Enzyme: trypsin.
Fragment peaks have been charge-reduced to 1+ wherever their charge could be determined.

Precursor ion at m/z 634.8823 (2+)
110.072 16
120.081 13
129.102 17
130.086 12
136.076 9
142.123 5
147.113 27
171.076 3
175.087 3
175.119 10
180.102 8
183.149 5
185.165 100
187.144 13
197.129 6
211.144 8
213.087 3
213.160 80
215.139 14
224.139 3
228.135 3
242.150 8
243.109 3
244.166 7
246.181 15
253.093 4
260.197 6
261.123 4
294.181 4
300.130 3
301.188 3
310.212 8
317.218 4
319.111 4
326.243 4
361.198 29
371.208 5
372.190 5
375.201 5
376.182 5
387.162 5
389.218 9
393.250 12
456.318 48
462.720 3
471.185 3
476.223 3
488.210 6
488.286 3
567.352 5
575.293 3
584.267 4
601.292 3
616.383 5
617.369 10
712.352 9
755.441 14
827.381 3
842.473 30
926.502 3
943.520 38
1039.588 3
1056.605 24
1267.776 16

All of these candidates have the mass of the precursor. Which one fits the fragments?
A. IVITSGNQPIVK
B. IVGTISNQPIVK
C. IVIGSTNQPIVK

Choice A (IVITSGNQPIVK). The b and y ions that match come to 9 for A, 5 for B and 7 for C.

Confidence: 99%
Ions assigned: 147.113 y1 | 246.181 y2 | 456.318 y4 | 755.441 y7 | 842.473 y8 | 943.520 y9 | 1056.605 y10 | 213.160 b2 | 326.243 b3 | 129.102 y1-H2O | 130.086 y1-NH3 | 567.352 y5-NH3 | 926.502 y9-NH3 | 1039.588 y10-NH3 | 185.165 a2 | 183.149 internal PI-CO | 187.144 internal IT-CO | 197.129 internal IT-H2O | 211.144 internal PI | 215.139 internal IT | 243.109 internal NQ | 300.130 internal GNQ | 310.212 internal PIV | 387.162 internal SGNQ